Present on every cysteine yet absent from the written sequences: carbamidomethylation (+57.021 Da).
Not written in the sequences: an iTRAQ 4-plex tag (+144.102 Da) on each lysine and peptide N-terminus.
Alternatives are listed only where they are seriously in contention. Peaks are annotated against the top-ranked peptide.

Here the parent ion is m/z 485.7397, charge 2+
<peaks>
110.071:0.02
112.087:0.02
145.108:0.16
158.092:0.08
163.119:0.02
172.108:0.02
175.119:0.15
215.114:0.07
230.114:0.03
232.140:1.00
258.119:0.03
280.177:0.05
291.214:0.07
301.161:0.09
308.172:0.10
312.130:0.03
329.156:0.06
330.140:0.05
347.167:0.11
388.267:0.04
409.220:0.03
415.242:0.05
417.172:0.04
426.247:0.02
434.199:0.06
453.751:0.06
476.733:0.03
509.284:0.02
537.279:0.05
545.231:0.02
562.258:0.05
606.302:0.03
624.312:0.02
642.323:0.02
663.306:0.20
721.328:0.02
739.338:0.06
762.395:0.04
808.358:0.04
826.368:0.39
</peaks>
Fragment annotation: 175.119 y1 | 232.140 y2 | 347.167 y3 | 434.199 y4 | 562.258 y5 | 663.306 y6 | 308.172 b1 | 409.220 b2 | 537.279 b3 | 624.312 b4 | 739.338 b5 | 158.092 y1-NH3 | 215.114 y2-NH3 | 329.156 y3-H2O | 330.140 y3-NH3 | 417.172 y4-NH3 | 545.231 y5-NH3 | 606.302 b4-H2O | 721.328 b5-H2O | 280.177 a1 | 509.284 a3 | 476.733 parent-H2O^2 | 230.114 int. TQ | 112.087 imm. R-NH3 | 145.108 tag ion
Suggested sequence: YTQSN[Deamidated]GR
Assignment confidence: high, 99%
Calculated mass: 969.4638 Da; Precursor error: +1.1 ppm; Intensity explained: 73%; Bond coverage: 6 of 6; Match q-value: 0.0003; Observed mass: 969.465 Da; Residues whose order the peaks leave open: none

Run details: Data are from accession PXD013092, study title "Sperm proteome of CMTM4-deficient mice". In terms of species, the sample is from Mus musculus. Sample conditions: material: sperm; itraq mix: Cmtm4 knockout and wild type. The protein sample was treated with trypsin for digestion. Instrument of acquisition: Q Exactive.